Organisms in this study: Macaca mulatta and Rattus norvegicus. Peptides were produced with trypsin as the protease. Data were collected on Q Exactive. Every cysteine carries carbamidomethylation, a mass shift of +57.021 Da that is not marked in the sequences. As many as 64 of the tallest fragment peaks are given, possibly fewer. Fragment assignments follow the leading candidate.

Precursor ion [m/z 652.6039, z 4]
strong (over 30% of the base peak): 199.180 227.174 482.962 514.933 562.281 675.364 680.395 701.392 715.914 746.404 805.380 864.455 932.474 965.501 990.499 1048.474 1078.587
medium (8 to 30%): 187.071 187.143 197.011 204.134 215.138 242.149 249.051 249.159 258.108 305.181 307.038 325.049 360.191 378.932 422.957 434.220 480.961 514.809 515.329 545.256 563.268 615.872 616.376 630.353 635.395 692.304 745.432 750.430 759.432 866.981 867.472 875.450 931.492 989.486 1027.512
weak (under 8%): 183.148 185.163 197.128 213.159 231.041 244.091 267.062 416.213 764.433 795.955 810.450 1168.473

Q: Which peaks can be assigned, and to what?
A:
| m/z | ion |
|---|---|
| 204.134 | y2 |
| 244.091 | internal-GGE |
| 258.108 | internal-GEA |
| 305.181 | y3 |
| 416.213 | y4-H2O |
| 434.220 | y4 |
| 545.256 | y5-NH3 |
| 562.281 | y5 |
| 615.872 | b11 2+ |
| 616.376 | b11 2+ 13C |
| 675.364 | y6 |
| 680.395 | b12 2+ |
| 715.914 | b13 2+ |
| 746.404 | y7 |
| 750.430 | b14-H2O 2+ |
| 759.432 | b14 2+ |
| 866.981 | b17 2+ |
| 875.450 | y8 |
| 931.492 | b18 2+ |
| 932.474 | y9 |
| 989.486 | y10 |
| 990.499 | y20-NH3 2+ |
| 1078.587 | b21-H2O 2+ |

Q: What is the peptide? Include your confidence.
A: {"RPLPFAPRPVVEASTGGEAIQETGK": "confident"}

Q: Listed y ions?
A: y2, y3, y4, y5, y6, y7, y8, y9 and y10.

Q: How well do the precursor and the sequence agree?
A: Referenced to the computed m/z of 652.6027, the error is +1.9 ppm.